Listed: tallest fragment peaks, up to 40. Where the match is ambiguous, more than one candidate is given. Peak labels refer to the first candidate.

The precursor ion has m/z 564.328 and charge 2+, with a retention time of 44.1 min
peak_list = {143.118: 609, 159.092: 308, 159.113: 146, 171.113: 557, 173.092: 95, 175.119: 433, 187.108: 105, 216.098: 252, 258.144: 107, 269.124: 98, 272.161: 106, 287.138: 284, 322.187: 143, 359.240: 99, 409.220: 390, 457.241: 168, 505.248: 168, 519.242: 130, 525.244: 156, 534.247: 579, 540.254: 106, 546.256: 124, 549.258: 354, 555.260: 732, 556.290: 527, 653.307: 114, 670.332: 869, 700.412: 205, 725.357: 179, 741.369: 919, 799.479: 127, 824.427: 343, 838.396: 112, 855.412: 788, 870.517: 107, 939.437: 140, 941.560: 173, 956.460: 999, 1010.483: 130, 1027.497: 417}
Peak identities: 159.11 [a2+]; 175.12 [y1+]; 187.11 [b2+]; 258.14 [b3+]; 700.41 [y7+]; 799.48 [y8+]; 870.52 [y9+]; 941.56 [y10+]
Top candidate: SVAAVNAVAGIR
Posterior probability: 75%
Runners-up: none
Precursor neutral mass: 1126.641 Da

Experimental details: The sample analysed here came from Moorella thermoacetica ATCC 39073. Sample conditions: strain: ATCC 39073. Peptides were produced with trypsin as the protease. How were the spectra acquired? On Orbitrap Fusion Lumos, using HCD.